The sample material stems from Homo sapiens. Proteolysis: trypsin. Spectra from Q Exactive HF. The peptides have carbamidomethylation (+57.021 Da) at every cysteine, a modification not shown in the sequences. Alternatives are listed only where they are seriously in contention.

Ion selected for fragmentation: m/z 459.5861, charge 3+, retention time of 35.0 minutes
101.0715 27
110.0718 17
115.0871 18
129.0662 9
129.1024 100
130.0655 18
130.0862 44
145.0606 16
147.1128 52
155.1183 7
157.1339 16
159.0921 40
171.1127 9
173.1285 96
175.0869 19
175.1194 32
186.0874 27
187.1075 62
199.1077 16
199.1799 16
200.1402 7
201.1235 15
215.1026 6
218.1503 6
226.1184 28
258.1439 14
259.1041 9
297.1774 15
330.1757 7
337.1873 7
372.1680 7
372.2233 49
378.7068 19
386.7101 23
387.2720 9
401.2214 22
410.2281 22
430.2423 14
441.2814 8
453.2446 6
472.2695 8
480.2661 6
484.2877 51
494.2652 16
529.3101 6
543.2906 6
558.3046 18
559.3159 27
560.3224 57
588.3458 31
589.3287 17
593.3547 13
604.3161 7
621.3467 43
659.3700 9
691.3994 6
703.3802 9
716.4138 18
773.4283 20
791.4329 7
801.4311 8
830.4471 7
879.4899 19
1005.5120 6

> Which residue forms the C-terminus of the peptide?
The residue is lysine (K).

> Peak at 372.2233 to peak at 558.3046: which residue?
The interval measures 186.0813 and matches tryptophan (W), residue mass 186.0793.

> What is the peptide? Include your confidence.
1. DVLRHPTWPQK: very strong

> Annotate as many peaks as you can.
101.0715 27 Q immonium
110.0718 17 H immonium
115.0871 18 unassigned
129.0662 9 unassigned
129.1024 100 y(1)-18
130.0655 18 unassigned
130.0862 44 y(1)-17
145.0606 16 unassigned
147.1128 52 y(1)
155.1183 7 unassigned
157.1339 16 unassigned
159.0921 40 W immonium
171.1127 9 unassigned
173.1285 96 unassigned
175.0869 19 unassigned
175.1194 32 unassigned
186.0874 27 unassigned
187.1075 62 a(2)
199.1077 16 unassigned
199.1799 16 unassigned
200.1402 7 unassigned
201.1235 15 unassigned
215.1026 6 b(2)
218.1503 6 unassigned
226.1184 28 unassigned
258.1439 14 y(2)-17
259.1041 9 unassigned
297.1774 15 unassigned
330.1757 7 y(5)^2
337.1873 7 unassigned
372.1680 7 unassigned
372.2233 49 y(3)
378.7068 19 y(6)^2
386.7101 23 unassigned
387.2720 9 unassigned
401.2214 22 b(7)-18^2
410.2281 22 b(7)^2
430.2423 14 unassigned
441.2814 8 unassigned
453.2446 6 unassigned
472.2695 8 unassigned
480.2661 6 unassigned
484.2877 51 b(4)
494.2652 16 b(8)-18^2
529.3101 6 unassigned
543.2906 6 unassigned
558.3046 18 y(4)
559.3159 27 unassigned
560.3224 57 unassigned
588.3458 31 unassigned
589.3287 17 unassigned
593.3547 13 a(5)
604.3161 7 b(5)-17
621.3467 43 b(5)
659.3700 9 unassigned
691.3994 6 unassigned
703.3802 9 unassigned
716.4138 18 unassigned
773.4283 20 unassigned
791.4329 7 unassigned
801.4311 8 b(7)-18
830.4471 7 unassigned
879.4899 19 unassigned
1005.5120 6 unassigned

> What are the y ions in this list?
y1, y3, y4, y5 and y6.

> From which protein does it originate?
Collagen alpha-1(XVIII) chain (COL18A1, P39060), residues 1678 to 1688.

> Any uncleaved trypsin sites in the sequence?
Yes, 1: after R4.

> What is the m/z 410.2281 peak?
That peak, m/z 410.2281, is b(7)^2: the first 7 residues (DVLRHPT), charge 2+.